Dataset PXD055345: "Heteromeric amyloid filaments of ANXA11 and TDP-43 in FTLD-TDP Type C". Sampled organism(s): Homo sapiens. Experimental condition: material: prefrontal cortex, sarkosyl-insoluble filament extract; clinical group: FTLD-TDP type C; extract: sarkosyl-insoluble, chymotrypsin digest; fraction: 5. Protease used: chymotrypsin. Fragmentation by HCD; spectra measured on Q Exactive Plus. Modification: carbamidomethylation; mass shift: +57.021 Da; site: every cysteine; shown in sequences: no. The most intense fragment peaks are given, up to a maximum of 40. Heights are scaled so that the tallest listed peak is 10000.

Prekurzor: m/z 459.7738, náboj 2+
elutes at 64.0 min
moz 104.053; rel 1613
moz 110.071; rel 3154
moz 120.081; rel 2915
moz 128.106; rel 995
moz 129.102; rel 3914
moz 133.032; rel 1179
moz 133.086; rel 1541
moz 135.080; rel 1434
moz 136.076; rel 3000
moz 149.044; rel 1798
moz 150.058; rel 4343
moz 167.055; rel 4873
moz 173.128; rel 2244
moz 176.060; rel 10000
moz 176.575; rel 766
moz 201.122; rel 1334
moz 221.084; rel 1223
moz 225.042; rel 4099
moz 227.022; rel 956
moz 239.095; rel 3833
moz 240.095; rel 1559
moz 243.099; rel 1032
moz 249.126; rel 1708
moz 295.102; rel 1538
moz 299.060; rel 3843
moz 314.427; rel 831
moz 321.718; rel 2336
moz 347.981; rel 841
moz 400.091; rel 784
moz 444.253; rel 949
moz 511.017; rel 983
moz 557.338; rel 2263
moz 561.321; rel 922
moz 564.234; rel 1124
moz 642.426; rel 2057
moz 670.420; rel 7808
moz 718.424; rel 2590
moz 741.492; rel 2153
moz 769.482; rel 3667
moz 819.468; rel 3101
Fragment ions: y1 at 150.058 | y2 at 249.126 | y6 at 718.424 | y7 at 819.468 | b2 at 201.122 | b4 at 444.253 | b5 at 557.338 | b6 at 670.420 | b7 at 769.482 | a2 at 173.128 | a6 at 642.426 | a7 at 741.492 | M immonium at 104.053
Possible sequences:
  VTSRIIVM (confident)
Chemical formula: C40H75N11O11S; Explained intensity: 37%; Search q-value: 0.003; Cleavage: one end was not made by the enzyme